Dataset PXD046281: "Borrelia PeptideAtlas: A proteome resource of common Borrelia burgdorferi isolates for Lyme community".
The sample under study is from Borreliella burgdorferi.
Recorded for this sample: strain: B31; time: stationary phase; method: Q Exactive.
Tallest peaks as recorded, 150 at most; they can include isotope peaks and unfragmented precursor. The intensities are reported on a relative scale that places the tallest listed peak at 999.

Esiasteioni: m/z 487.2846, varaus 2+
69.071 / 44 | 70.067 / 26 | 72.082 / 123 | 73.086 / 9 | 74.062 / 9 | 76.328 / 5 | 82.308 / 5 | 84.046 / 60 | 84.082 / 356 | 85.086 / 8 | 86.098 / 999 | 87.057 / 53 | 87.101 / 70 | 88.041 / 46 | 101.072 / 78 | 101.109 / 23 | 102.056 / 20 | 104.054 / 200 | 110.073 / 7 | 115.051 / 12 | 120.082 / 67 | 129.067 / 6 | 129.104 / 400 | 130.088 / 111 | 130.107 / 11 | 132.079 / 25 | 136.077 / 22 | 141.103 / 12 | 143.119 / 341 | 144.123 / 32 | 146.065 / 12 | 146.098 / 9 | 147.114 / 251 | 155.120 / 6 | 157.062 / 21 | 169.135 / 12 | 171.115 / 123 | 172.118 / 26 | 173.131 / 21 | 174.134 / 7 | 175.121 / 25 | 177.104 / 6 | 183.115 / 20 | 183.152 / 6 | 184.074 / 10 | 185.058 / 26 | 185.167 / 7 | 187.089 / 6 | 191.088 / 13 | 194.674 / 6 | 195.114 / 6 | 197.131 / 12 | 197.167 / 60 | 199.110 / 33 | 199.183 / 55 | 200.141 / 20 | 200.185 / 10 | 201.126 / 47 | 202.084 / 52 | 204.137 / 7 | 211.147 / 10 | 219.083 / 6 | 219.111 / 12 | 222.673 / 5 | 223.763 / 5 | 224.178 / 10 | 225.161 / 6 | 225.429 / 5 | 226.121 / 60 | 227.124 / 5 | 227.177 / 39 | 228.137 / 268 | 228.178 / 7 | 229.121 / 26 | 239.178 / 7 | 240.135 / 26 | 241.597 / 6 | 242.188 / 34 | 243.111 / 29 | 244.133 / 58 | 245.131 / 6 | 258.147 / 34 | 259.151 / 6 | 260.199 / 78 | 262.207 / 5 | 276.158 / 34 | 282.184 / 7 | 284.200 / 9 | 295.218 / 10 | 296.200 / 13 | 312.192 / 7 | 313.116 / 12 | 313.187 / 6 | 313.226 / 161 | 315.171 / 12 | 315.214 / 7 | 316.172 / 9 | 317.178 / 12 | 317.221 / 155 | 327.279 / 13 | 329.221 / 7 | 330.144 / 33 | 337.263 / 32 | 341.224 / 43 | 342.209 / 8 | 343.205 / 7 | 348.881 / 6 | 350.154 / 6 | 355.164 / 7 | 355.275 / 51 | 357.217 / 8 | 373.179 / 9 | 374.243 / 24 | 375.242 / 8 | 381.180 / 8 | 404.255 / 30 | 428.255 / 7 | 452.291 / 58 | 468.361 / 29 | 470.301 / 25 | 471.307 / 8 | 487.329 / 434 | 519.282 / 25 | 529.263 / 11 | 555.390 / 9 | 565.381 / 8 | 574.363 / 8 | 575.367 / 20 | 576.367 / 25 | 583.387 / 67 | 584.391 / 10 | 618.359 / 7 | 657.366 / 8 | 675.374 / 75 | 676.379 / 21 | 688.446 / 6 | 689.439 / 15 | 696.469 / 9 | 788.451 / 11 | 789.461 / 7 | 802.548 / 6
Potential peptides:
1) KLLEVN[Deamidated]EK (confidence 75%)
2) KLLEVNEK picked at isotope +1 (confidence 20%)
The extra dalton could be deamidation or an isotope peak.
Observed mass: 972.555 Da
Labelled peaks (first sequence): 72.082: imm(V) | 73.086: imm(V) isotope | 84.046: imm(E-H2O) | 84.082: imm(K-NH3) | 85.086: imm(K-NH3) isotope | 86.098: imm(L/I) | 87.101: imm(L/I) isotope | 101.109: a(1) | 102.056: imm(E) | 129.104: y(1)-H2O | 130.088: y(1)-NH3 | 130.107: y(1)-H2O isotope | 147.114: y(1) | 224.178: b(2)-H2O | 225.161: b(2)-NH3 | 242.188: b(2) | 258.147: y(2)-H2O | 259.151: y(2)-H2O isotope | 276.158: y(2) | 327.279: a(3) | 337.263: b(3)-H2O | 342.209: internal LEV | 355.275: b(3) | 373.179: y(3)-H2O | 555.390: a(5) | 565.381: b(5)-H2O | 583.387: b(5) | 584.391: b(5) isotope